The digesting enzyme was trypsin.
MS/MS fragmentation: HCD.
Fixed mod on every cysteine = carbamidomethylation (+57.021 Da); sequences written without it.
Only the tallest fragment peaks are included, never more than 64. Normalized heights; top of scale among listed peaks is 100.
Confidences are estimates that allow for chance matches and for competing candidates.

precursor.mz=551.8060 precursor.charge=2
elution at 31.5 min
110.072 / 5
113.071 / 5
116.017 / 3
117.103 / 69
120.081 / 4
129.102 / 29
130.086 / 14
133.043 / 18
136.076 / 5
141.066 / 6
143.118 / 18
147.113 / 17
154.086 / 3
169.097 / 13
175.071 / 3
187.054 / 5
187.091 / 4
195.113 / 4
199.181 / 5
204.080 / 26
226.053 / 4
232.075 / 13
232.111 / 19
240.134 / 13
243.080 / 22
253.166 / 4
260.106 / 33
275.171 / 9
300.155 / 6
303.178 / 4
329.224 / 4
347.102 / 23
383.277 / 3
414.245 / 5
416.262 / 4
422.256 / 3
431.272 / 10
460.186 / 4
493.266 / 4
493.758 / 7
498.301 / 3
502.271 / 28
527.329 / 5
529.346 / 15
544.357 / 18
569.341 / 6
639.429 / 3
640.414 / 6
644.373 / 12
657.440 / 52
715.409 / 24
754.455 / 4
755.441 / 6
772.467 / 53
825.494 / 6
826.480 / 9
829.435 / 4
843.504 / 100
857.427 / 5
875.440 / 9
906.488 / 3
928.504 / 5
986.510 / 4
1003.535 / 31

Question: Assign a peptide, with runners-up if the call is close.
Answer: VCADLIRGAK
P(correct): 0.99

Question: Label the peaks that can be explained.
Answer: 843.50 (y8), 772.47 (y7), 657.44 (y6), 260.11 (b2), 1003.54 (y9), 129.10 (y1-18), 502.27 (y9^2+), 204.08 (internal CA-28), 347.10 (internal CAD), 232.11 (a2), 544.36 (y5), 133.04 (immonium C(cam)), 147.11 (y1), 130.09 (y1-17), 232.08 (internal CA), 431.27 (y4), 826.48 (y8-17), 275.17 (y3), 493.76 (y9-17^2+), 755.44 (y7-17), 825.49 (y8-18), 300.16 (internal ADL), 640.41 (y6-17), 414.25 (y4-17), 527.33 (y5-17), 493.27 (y9-18^2+), 460.19 (internal CADL), 986.51 (y9-17), 329.22 (y6^2+), 754.46 (y7-18), 383.28 (internal LIR), 422.26 (y8^2+), 498.30 (internal DLIR)